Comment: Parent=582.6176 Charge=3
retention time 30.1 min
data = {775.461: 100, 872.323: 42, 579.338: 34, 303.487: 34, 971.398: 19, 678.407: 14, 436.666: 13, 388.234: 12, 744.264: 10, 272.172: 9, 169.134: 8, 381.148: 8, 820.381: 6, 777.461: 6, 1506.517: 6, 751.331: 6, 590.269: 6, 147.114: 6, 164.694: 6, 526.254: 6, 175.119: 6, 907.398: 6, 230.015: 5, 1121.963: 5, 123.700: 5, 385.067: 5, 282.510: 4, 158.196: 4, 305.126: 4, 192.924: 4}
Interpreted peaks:
  175.12 y1 +R
  272.17 y2 +P
  579.34 y5 +GHI
  678.41 y6 +V
  775.46 y7 +P
  388.23 y7++
  744.26 b6
  872.32 b7 +Q
  436.67 b7++
  971.40 b8 +V
  907.40 b8-CH4SO
Proposed peptide: M[Oxidation]QEHSDQVPVGHIPR - 0.99
Mods: oxidation on M1 | Share of listed intensity explained: 67% | Cleavages seen: 7 of 14 | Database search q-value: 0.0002 | From protein: DNA replication licensing factor Mcm7 (Mcm7, Q9XYU0) | Species: Drosophila melanogaster

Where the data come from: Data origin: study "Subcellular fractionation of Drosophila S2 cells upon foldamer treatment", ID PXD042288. Sample species: Drosophila melanogaster. Sample conditions: material: cultured cells; medium: Schneider's Drosophila medium; time: 48 h. Digestion was done with trypsin. Fragment spectra were generated by HCD and measured on Q Exactive HF.